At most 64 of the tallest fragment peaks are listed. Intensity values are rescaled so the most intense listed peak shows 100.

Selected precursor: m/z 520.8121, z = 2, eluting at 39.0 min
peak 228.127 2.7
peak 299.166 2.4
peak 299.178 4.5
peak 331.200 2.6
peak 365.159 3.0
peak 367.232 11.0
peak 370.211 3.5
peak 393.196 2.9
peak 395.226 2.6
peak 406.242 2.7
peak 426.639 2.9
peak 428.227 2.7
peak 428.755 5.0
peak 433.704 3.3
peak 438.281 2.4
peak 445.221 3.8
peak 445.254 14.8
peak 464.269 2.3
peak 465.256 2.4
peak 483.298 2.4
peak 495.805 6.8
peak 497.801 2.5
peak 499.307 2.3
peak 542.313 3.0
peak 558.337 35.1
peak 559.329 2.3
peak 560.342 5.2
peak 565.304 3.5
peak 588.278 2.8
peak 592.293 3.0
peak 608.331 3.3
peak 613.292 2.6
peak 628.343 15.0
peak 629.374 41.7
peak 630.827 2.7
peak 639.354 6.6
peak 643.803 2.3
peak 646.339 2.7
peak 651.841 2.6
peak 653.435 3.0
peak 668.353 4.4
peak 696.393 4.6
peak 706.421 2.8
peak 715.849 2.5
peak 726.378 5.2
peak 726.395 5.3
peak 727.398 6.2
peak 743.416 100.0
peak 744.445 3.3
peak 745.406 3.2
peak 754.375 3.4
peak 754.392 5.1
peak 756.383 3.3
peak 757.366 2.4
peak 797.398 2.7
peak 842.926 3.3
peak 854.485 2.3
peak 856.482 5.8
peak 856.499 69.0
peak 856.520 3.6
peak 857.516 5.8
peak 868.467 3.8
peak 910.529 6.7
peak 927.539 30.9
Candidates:
- IALNALNVGR	very high, 99%
Mods: none; Elemental formula: C45H81N15O13; Calculated mass: 1039.6138 Da; Error: -4.0 ppm; Cleavages seen: 6 of 9; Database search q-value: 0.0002; Measured neutral mass: 1039.610 Da; Order not shown by the fragments: N7-R10
Peaks accounted for: 743.416 is y7, 856.499 is y8, 629.374 is y6, 558.337 is y5, 927.539 is y9, 445.254 is y4, 726.395 is y7-NH3, 428.755 is y8++, 370.211 is int. ALNA, 428.227 is y4-NH3, 395.226 is b4-NH3, 483.298 is b5, 464.269 is y9++

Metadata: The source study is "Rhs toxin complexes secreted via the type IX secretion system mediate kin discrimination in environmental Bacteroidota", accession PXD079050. Sampled organism(s): Chryseobacterium nematophagum. Sample conditions: material: culture supernatant (secreted proteins); time: overnight culture; extract: TCA precipitation. Digestion enzyme: trypsin. The mass spectrometer used for acquisition was timsTOF HT.